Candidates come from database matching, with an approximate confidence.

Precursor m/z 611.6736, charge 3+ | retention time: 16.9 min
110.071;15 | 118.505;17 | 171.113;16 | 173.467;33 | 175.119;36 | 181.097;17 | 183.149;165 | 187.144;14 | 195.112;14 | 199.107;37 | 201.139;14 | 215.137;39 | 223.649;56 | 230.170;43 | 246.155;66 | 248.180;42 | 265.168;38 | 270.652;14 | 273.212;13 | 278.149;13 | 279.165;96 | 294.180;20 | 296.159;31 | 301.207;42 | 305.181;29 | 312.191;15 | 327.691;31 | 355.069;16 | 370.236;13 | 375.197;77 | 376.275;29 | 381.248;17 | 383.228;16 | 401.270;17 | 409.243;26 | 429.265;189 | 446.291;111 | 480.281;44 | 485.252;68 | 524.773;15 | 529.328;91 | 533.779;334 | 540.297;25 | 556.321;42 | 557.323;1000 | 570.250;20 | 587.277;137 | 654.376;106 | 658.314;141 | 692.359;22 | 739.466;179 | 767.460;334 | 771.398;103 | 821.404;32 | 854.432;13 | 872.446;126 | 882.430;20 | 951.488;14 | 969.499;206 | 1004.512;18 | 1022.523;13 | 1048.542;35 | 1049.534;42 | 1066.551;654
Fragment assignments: [(175.12, "y1 +R"), (246.16, "y2 +A"), (375.20, "y3 +E"), (587.28, "y5 +PD"), (658.31, "y6 +A"), (771.40, "y7 +I"), (872.45, "y8 +T"), (969.50, "y9 +P"), (485.25, "y9^2+"), (1066.55, "y10 +P"), (533.78, "y10^2+"), (301.21, "b1 +[TMT6plex]-A"), (429.27, "b2 +Q"), (557.32, "b3 +Q"), (654.38, "b4 +P"), (767.46, "b5 +I"), (570.25, "y5-NH3"), (854.43, "y8-H2O"), (951.49, "y9-H2O"), (1048.54, "y10-H2O"), (1049.53, "y10-NH3"), (524.77, "y10-H2O^2+"), (540.30, "b3-NH3"), (273.21, "a1"), (401.27, "a2"), (529.33, "a3"), (739.47, "a5"), (171.11, "int PT-CO"), (181.10, "int PT-H2O"), (187.14, "int TI-CO"), (195.11, "int PP"), (199.11, "int PT"), (215.14, "int TI"), (278.15, "int PPT-H2O"), (294.18, "int PTI-H2O"), (296.16, "int PPT"), (312.19, "int PTI"), (383.23, "int PTIA"), (409.24, "int IPPT"), (480.28, "int PPTIA"), (230.17, "intact tag")]
Top hit: [TMT6plex]-AQQPIPPTIAPDEAR, probability 99%
Mods: a TMT 6/10/11-plex tag on the N-terminus; Mass error: -0.3 ppm; Explained intensity: 83%; Bonds covered: 13 of 14; Taxon: Chaetomium thermophilum; Neutral mass: 1831.999 Da

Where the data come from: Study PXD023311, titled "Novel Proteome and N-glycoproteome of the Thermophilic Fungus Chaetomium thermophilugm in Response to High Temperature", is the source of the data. The biological material was derived from Thermochaetoides thermophila. Experimental condition: strain: CGMCC 3.17990; material: mycelium; medium: CCM medium; time: 3 days growth; temperature: 30, 50 and 55 °C mixed in one TMT set; fraction: 12. Digest: trypsin. Mass spectrometer: Q Exactive Plus. Fragmentation method: HCD.